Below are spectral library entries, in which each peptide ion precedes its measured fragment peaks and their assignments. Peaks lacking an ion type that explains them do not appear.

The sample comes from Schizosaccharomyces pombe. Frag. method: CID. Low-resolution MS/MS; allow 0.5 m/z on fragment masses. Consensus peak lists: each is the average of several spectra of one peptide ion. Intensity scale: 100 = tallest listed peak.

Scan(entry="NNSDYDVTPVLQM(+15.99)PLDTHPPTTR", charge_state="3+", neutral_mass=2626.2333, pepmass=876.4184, mz=np.array([413.00, 571.30, 641.50, 696.50, 709.30, 762.00, 791.10, 808.30, 809.30, 810.40, 892.30, 909.50, 910.50, 959.90, 1017.80, 1029.00, 1099.30, 1134.50, 1156.60, 1191.00, 1200.30]), intensity=np.array([4, 31, 9, 9, 6, 18, 11, 9, 22, 9, 5, 5, 100, 24, 59, 4, 48, 10, 53, 10, 69]), assignment=["b4-H2O", "y5", "y11²⁺", "y12-H2O²⁺", "b6", "y13²⁺", "b7-NH3", "b7", "y7", "y7 M+1", "b8-NH3", "b8", "y16²⁺", "y17²⁺", "y18²⁺", "b18²⁺", "y19²⁺", "y10", "y20²⁺", "y21-H2O²⁺", "y21²⁺"])
Estimated confidence: very strong, 99%

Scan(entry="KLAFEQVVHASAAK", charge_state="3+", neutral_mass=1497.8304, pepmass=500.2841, mz=np.array([292.60, 376.20, 447.30, 584.30, 585.40, 589.30, 593.90, 629.20, 677.10, 683.50, 686.20, 717.40, 782.60, 816.40]), intensity=np.array([9, 5, 18, 29, 6, 6, 18, 52, 16, 14, 100, 5, 6, 11]), assignment=["y6²⁺", "y4", "y5", "y6", "y6 M+1", "b5", "y11²⁺", "y12²⁺", "b13²⁺ or y13-H2O²⁺", "y7", "y13²⁺", "b6", "y8", "b7"])
Estimated confidence: very strong, 99%